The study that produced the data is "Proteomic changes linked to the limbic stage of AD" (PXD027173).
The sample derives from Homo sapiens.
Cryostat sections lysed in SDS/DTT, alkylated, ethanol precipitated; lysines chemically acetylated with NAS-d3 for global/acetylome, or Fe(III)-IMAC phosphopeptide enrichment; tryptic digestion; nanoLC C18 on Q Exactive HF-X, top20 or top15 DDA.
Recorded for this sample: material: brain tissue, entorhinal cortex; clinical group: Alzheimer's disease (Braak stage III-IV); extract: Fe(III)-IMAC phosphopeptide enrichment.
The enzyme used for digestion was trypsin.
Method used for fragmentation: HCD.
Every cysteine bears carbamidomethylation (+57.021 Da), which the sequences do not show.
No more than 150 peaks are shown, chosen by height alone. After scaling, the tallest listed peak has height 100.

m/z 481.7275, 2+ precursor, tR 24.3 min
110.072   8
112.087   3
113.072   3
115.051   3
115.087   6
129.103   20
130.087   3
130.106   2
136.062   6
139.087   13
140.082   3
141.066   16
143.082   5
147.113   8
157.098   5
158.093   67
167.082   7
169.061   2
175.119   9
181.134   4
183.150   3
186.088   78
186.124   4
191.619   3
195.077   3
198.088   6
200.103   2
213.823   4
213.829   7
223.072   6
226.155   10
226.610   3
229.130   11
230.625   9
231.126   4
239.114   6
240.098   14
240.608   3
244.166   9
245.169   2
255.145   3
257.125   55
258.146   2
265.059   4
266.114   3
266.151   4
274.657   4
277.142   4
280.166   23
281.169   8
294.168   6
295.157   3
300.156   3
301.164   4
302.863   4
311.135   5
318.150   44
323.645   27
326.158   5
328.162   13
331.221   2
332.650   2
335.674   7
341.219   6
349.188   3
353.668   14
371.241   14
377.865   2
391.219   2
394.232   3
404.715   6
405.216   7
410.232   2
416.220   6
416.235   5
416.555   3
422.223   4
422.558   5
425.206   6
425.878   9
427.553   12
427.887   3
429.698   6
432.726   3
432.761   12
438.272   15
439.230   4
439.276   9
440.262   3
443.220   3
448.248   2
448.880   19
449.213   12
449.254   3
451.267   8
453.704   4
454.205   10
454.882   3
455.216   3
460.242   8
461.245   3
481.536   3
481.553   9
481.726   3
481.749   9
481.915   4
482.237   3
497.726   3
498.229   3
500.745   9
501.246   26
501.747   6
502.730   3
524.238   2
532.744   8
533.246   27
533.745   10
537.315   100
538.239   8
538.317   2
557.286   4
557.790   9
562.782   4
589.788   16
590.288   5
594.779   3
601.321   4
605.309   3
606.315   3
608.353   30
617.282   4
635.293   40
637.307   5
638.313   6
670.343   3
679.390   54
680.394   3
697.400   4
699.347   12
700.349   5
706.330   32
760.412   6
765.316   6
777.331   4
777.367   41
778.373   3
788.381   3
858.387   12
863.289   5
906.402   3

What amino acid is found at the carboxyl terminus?
Arginine (R).

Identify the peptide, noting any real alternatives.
{"NAAAPS(+79.97)PVR": "99%"}

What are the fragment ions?
112.087 → R-NH3 immonium
115.087 → internal-AA-CO
143.082 → internal-AA
158.093 → a2
169.061 → b2-NH3
175.119 → y1
186.088 → b2
229.130 → a3
239.114 → b3-H2O
240.098 → b3-NH3
257.125 → b3
265.059 → internal-PS(+79.97)
311.135 → b4-NH3
318.150 → y5^2
328.162 → b4
353.668 → y6^2
371.241 → y3
440.262 → y4-H3PO4
481.726 → precursor^2
537.315 → y5-H3PO4
538.239 → y4
538.317 → y5-H3PO4 isotope
608.353 → y6-H3PO4
617.282 → y5-H2O
635.293 → y5
679.390 → y7-H3PO4
680.394 → y7-H3PO4 isotope
706.330 → y6
777.367 → y7
778.373 → y7 isotope

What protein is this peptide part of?
Paralemmin-1 (PALM, O75781), residues 111 to 119.

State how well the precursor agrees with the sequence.
The calculated m/z equals 481.7264; accordingly, the error equals +2.3 ppm.